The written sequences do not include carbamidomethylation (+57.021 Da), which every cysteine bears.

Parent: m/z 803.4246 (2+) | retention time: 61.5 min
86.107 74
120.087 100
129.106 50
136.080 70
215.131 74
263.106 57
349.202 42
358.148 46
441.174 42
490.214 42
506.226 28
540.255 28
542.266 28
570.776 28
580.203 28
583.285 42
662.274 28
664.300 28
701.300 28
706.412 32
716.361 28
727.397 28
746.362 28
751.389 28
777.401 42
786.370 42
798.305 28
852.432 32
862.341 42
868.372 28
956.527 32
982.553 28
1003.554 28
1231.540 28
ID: HSDNPLLIIDGQQR - 90%
Elemental formula: C68H112N22O23
Monoisotopic mass: 1604.8271 Da
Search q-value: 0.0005
From protein: DUF262 domain-containing protein (HG562_04340, A0AAE7TRE2)
Location: 69-82
Neutral mass: 1604.835 Da
Marked peaks:
- 664.300: b6+
- 716.361: y6+
- 777.401: b7+
- 1003.554: b9+

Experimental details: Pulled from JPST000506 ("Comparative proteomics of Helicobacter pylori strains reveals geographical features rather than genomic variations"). Sample conditions: organism: Helicobacter pylori. The protease here was trypsin.